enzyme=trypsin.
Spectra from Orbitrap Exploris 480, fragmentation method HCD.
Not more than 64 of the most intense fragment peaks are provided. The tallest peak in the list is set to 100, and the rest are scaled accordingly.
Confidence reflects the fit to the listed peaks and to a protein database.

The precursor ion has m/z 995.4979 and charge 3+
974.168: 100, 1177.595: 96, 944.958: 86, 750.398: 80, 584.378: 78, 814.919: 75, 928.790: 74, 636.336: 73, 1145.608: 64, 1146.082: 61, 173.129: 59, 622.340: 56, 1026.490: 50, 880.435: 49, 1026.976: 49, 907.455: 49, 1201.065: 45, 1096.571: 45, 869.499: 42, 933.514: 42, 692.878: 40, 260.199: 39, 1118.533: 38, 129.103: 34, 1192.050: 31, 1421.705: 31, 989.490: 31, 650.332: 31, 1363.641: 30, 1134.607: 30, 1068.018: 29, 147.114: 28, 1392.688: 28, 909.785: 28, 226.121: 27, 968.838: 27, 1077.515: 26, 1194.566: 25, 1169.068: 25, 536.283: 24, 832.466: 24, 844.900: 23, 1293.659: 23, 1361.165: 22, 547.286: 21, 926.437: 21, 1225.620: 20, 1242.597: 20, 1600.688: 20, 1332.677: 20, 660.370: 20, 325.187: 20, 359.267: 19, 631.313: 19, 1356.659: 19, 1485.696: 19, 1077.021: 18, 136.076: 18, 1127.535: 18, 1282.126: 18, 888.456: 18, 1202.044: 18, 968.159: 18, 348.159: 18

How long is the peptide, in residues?
It contains 25 residues.

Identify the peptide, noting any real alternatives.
{"SLGPFEPHRLHLDEMEYTTM[+15.9949]PQVLK": 0.99}

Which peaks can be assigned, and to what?
129.103 [y1-H2O], 136.076 [immonium Y], 147.114 [y1], 173.129 [a2], 226.121 [internal-PQ], 260.199 [y2], 325.187 [internal-PQV], 359.267 [y3], 584.378 [y5], 631.313 [b6], 636.336 [b11 2+], 692.878 [b12 2+], 750.398 [b13 2+], 814.919 [b14 2+], 832.466 [y7], 880.435 [b15 2+], 909.785 [y22 3+], 928.790 [y23 3+], 933.514 [y8], 944.958 [b16 2+], 974.168 [p-CH4SO 3+], 989.490 [p-H2O 3+], 1026.490 [b17 2+], 1068.018 [b18-H2O 2+], 1077.021 [b18 2+], 1077.515 [b18 2+ isotope], 1096.571 [y9], 1118.533 [b19-H2O 2+], 1127.535 [b19 2+], 1134.607 [b10], 1169.068 [y19-NH3 2+], 1177.595 [y19 2+], 1192.050 [b20-H2O 2+], 1201.065 [b20 2+], 1225.620 [y10], 1356.659 [y11], 1392.688 [y23 2+], 1421.705 [y12-CH4SO], 1485.696 [y12]